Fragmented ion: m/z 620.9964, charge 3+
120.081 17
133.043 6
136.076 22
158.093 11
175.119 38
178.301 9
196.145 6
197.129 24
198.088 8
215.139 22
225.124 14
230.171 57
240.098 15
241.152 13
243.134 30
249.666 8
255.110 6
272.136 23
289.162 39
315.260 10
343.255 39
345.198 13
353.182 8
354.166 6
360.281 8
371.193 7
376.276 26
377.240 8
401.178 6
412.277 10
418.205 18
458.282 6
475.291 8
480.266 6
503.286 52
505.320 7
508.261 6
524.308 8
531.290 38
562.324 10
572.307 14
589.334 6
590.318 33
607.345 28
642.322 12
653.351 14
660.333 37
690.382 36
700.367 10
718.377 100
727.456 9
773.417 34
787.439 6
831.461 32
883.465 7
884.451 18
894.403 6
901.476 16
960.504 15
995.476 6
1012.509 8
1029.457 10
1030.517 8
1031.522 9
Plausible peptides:
1. [+229.1629]-LC[+57.0215]SQLEQLELENR (99%)
Modified residues: a TMT 6/10/11-plex tag on the N-terminus and carbamidomethylation on C2
Chemical formula: C75[13C]4H134N21[15N]O27S
Theoretical neutral mass: 1859.9614 Da
Matched intensity: 72%
Bonds covered: 12 of 12
Protein's organism: Mus musculus
Neutral mass: 1859.967 Da
Fragment annotation:
b4: 718.377
intact tag: 230.171
b2: 503.286
b1: 343.255
y2: 289.162
y4: 531.290
y1: 175.119
y5: 660.333
a4: 690.382
y6: 773.417
b3: 590.318
b5: 831.461
int. LE: 243.134
y2-NH3: 272.136
int. LE-CO: 215.139
y3: 418.205
y7-NH3: 884.451
y7: 901.476
b6: 960.504
y9++: 572.307
int. LE-H2O: 225.124
y5-H2O: 642.322
y1-NH3: 158.093
a3: 562.324
a1: 315.260
b4-H2O: 700.367
y8 isotope: 1031.522
y8: 1030.517
int. QLE-H2O: 353.182
a2: 475.291
y8-H2O: 1012.509
y7-H2O: 883.465
int. QLE: 371.193
immonium C(cam): 133.043
y3-NH3: 401.178

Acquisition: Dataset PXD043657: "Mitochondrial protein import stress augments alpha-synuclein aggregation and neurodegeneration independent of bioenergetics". The sample comes from Mus musculus. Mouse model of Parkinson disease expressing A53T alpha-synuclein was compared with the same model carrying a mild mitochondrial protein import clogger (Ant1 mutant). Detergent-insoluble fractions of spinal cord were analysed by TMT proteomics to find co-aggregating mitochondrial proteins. Recorded for this sample: material: spinal cord, Triton X-100 insoluble fraction; extract: 0.5% Triton X-100 insoluble fraction. The digesting enzyme was trypsin. Acquired on Orbitrap Fusion Lumos.